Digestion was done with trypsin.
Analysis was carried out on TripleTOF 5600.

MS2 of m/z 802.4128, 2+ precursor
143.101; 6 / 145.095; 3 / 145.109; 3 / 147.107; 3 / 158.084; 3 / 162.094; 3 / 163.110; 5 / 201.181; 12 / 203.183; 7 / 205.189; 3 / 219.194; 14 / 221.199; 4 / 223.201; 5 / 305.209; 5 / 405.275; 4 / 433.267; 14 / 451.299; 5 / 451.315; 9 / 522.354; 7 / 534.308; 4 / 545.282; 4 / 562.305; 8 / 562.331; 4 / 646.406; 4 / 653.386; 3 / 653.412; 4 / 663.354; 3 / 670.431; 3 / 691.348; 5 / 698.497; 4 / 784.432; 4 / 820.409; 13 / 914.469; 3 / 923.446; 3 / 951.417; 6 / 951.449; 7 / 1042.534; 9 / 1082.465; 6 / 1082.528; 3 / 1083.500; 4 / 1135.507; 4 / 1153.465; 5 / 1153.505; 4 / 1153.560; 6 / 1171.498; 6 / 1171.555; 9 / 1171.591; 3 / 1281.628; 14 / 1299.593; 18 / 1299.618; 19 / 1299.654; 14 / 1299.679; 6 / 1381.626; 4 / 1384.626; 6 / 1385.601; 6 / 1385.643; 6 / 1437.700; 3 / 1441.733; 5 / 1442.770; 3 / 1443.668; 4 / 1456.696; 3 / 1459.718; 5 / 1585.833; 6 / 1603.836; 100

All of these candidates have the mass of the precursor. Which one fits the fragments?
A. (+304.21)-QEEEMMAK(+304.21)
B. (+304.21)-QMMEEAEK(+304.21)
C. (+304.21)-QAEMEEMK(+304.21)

(+304.21)-QEEEMMAK(+304.21), candidate A.

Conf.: near certain, 99%
Assignments:
tag ion: 305.209
a1: 405.275
b1: 433.267
y1: 451.315
y2: 522.354
a2: 534.308
b2-NH3: 545.282
b2: 562.305
y3: 653.386
a3: 663.354
b3: 691.348
y4: 784.432
b4: 820.409
b5: 951.449
y6: 1042.534
b6: 1082.465
b7-H2O: 1135.507
b7: 1153.505
y7-H2O: 1153.560
y7: 1171.555